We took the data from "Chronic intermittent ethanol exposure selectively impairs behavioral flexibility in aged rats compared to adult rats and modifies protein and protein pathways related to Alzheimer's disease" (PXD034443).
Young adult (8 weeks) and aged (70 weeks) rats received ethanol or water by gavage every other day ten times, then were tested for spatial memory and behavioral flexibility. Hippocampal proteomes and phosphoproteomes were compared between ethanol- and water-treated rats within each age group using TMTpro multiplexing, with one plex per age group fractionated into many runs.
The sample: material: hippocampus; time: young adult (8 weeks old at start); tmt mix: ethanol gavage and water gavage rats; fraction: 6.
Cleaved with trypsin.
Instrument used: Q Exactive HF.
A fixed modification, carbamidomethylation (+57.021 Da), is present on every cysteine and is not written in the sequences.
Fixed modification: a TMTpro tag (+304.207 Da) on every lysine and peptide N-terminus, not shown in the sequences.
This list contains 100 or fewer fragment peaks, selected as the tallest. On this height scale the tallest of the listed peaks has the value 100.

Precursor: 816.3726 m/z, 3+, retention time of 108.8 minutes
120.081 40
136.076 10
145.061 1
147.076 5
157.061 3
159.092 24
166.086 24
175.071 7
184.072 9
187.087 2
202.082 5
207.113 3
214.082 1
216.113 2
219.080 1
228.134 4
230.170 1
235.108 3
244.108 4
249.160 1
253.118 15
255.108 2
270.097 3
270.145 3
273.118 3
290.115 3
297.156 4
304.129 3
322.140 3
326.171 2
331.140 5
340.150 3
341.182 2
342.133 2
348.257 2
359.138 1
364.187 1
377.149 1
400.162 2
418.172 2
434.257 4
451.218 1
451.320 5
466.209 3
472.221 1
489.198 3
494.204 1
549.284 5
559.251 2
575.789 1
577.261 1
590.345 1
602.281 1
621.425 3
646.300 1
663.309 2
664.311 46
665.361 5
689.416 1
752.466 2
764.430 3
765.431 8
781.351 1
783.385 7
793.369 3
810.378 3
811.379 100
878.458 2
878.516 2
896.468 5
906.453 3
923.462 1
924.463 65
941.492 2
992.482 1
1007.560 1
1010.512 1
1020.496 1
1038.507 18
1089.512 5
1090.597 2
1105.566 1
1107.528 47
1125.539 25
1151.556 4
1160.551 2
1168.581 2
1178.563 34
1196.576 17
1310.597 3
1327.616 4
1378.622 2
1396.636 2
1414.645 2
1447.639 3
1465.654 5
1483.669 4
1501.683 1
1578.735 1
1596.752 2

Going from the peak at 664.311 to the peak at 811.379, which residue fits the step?
The residue mass of phenylalanine (F) is 147.068, which matches the gap of 147.068.

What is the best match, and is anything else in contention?
EDDFLNSAMSSLYSGWSSF, 99%

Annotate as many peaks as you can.
ion	m/z
y1	166.086
y2	253.118
y3	340.150
b1	434.257
b2	549.284
b3	664.311
b4	811.379
b5	924.463
b6	1038.507
b7	1125.539
b8	1196.576
b9	1327.616
b10	1414.645
b11	1501.683
y2-H2O	235.108
y3-H2O	322.140
b3-H2O	646.300
b4-H2O	793.369
b5-H2O	906.453
b6-H2O	1020.496
b7-H2O	1107.528
b8-H2O	1178.563
b9-NH3	1310.597
b10-H2O	1396.636
b11-H2O	1483.669
b12-H2O	1596.752
a4	783.385
a5	896.468
a6	1010.512
a8	1168.581
internal-SG	145.061
internal-SS-CO	147.076
internal-SS-H2O	157.061
internal-SS	175.071
internal-NS-H2O	184.072
internal-NS	202.082
internal-GW-CO	216.113
internal-MS	219.080
internal-LN	228.134
internal-GW	244.108
internal-NSA-H2O	255.108
internal-NSA	273.118
internal-SAM	290.115
internal-SGW	331.140
internal-SLY	364.187
internal-SAMS	377.149
internal-SGWS	418.172
internal-SSLY	451.218
internal-YSGW	494.204
F immonium	120.081
Y immonium	136.076
W immonium	159.092

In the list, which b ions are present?
b1, b2, b3, b4, b5, b6, b7, b8, b9, b10 and b11.

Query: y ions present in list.
y1, y2 and y3.